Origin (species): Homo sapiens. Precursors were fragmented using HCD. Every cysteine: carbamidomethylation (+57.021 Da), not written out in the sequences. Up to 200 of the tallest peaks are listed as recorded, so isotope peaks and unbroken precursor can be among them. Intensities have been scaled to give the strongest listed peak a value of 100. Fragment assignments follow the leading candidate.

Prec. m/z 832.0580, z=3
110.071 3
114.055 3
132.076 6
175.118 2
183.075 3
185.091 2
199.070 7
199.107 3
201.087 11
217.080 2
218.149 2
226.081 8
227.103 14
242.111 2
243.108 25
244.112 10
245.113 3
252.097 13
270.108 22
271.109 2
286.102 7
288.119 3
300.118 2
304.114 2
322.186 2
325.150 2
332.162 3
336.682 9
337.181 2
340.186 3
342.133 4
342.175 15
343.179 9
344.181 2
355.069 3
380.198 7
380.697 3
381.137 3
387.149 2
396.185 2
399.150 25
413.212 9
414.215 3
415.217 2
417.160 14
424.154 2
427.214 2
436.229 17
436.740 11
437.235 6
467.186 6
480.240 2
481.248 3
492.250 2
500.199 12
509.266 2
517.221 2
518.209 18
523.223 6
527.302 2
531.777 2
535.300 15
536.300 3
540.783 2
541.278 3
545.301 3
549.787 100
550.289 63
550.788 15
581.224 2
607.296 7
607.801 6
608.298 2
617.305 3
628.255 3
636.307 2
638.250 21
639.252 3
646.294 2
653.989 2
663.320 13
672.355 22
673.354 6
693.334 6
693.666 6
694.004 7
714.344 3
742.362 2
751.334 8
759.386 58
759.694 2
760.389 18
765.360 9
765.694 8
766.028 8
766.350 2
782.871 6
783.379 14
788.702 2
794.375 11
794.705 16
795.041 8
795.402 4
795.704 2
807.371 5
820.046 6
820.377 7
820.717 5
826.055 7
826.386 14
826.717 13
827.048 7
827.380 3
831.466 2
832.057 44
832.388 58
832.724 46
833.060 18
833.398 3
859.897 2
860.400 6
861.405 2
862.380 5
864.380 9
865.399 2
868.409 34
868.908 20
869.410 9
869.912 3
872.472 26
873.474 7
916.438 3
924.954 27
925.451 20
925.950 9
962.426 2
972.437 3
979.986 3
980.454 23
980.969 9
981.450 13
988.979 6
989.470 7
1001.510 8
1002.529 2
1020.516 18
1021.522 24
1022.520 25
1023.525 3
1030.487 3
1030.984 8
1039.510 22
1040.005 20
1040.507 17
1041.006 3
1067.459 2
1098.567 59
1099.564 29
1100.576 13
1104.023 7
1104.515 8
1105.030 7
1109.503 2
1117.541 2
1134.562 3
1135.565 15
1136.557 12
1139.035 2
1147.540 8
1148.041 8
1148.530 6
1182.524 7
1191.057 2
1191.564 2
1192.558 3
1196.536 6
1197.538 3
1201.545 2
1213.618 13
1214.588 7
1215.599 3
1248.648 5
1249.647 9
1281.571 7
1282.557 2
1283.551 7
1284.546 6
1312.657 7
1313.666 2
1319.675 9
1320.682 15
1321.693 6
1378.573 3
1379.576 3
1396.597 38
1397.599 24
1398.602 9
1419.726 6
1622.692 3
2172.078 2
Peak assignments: 175.118 y1, 322.186 y2, 436.229 y3, 535.300 y4, 672.355 y5, 336.682 y5++, 759.386 y6, 380.198 y6++, 872.472 y7, 436.740 y7++, 1001.510 y8, 1098.567 y9, 549.787 y9++, 607.296 y10++, 1312.657 y11, 714.344 y12++, 782.871 y13++, 868.409 y15++, 924.954 y16++, 988.979 y17++, 1039.510 y18++, 1104.023 y19++, 1147.540 y20++, 765.360 y20+++, 1191.057 y21++, 794.375 y21+++, 114.055 b1, 201.087 b2, 288.119 b3, 417.160 b4, 518.209 b5, 1281.571 b12, 1396.597 b13, 1622.692 b15, 742.362 y6-NH3, 492.250 y8-H2O++, 540.783 y9-H2O++, 541.278 y9-NH3++, 859.897 y15-NH3++, 916.438 y16-NH3++, 979.986 y17-H2O++, 1030.487 y18-H2O++, 1030.984 y18-NH3++, 1139.035 y20-NH3++, 183.075 b2-H2O, 270.108 b3-H2O, 399.150 b4-H2O, 500.199 b5-H2O, 628.255 b6-H2O, 1378.573 b13-H2O, 1379.576 b13-NH3, 826.055 p-H2O+++, 826.386 p-NH3+++, 832.057 p+++, 199.070 internal SE-H2O, 199.107 internal PE-CO, 217.080 internal SE, 227.103 internal PE, 286.102 internal SSE-H2O, 304.114 internal SSE, 340.186 internal PEI, 413.212 internal QLGN, 424.154 internal GNHD, 467.186 internal HDVD, 110.071 imm. H, 271.109 b3-H2O isotope, 337.181 y5++ isotope, 380.697 y6++ isotope, 414.215 internal QLGN isotope, 437.235 y3 isotope, 536.300 y4 isotope, 550.289 y9++ isotope, 550.788 y9++ 2nd isotope, 607.801 y10++ isotope, 608.298 y10++ 2nd isotope, 673.354 y5 isotope, 760.389 y6 isotope, 765.694 y20+++ isotope, 766.028 y20+++ 2nd isotope, 794.705 y21+++ isotope, 795.041 y21+++ 2nd isotope, 826.717 p-NH3+++ isotope, 827.048 p-NH3+++ 2nd isotope, 827.380 p-NH3+++ 3rd isotope, 832.388 p+++ isotope, 832.724 p+++ 2nd isotope, 833.060 p+++ 3rd isotope, 868.908 y15++ isotope, 869.410 y15++ 2nd isotope, 869.912 y15++ 3rd isotope, 873.474 y7 isotope, 925.451 y16++ isotope, 925.950 y16++ 2nd isotope, 1040.005 y18++ isotope, 1040.507 y18++ 2nd isotope, 1041.006 y18++ 3rd isotope, 1099.564 y9 isotope, 1100.576 y9 2nd isotope, 1104.515 y19++ isotope, 1148.041 y20++ isotope, 1191.564 y21++ isotope, 1313.666 y11 isotope, 1397.599 b13 isotope, 1398.602 b13 2nd isotope
Best hit: [+42.0106]-ASSETQLGNHDVDPEISHVNFR
Confidence: 0.99
Molecular formula: C105H160N32O39 | Matched intensity: 69% | Bonds covered: 20 of 21 | Measured neutral mass: 2493.152 Da | Order not fixed by the main ion series: G8-N9